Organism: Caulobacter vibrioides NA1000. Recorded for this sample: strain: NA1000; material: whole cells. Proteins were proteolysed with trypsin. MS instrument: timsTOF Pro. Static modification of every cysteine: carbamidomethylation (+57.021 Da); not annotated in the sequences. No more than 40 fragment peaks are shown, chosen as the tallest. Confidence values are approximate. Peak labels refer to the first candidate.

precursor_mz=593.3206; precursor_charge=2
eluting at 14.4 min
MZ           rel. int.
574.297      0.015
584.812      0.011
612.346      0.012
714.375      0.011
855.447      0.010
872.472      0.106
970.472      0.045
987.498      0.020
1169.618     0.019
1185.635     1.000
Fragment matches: 574.297 (y5) | 872.472 (y8 +AAR) | 987.498 (y9 +D) | 612.346 (b6) | 855.447 (y8-17) | 970.472 (y9-17) | 584.812 (prec-17^2) | 1185.635 (prec)
Best hit: VVDAAREAQAR 0.90
PTMs: none | Calculated mass: 1184.6262 Da | Precursor mass error: +0.4 ppm | Share of listed intensity explained: 98% | Bond coverage: 3 of 10 | From protein: Translation initiation factor IF-2 (infB, Q9AC25) | Precursor neutral mass: 1184.627 Da